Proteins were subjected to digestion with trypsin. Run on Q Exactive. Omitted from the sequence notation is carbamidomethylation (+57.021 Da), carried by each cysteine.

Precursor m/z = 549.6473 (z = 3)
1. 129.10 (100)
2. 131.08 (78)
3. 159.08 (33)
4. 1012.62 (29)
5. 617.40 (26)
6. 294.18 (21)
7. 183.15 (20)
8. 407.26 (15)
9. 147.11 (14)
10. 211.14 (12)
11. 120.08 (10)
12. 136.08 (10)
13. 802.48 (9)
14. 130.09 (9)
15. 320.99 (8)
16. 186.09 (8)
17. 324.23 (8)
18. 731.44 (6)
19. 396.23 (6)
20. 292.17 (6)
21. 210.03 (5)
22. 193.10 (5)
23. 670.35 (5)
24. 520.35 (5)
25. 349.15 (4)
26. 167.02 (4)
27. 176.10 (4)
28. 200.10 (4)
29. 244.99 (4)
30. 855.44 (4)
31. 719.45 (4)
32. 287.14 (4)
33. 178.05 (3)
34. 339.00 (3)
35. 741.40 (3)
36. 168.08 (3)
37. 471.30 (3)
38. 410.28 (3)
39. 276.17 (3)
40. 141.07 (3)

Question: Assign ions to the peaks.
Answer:
* 147.11 = y1 +K
* 294.18 = y2 +F
* 407.26 = y3 +L
* 520.35 = y4 +I
* 617.40 = y5 +P
* 731.44 = y6 +N
* 802.48 = y7 +A
* 1012.62 = y9 +PI
* 159.08 = b2 +SA
* 287.14 = b3 +Q
* 129.10 = y1-H2O
* 130.09 = y1-NH3
* 276.17 = y2-H2O
* 141.07 = b2-H2O
* 131.08 = a2
* 183.15 = internal PI-CO
* 186.09 = internal QG
* 200.10 = internal AQ
* 211.14 = internal PI
* 292.17 = internal YK
* 324.23 = internal PIL
* 349.15 = internal QGY
* 396.23 = internal PIAN
* 410.28 = internal KPIA
* 471.30 = internal PILF
* 120.08 = imm F
* 136.08 = imm Y

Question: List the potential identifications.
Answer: SAQGYKPIANPILFK (confident)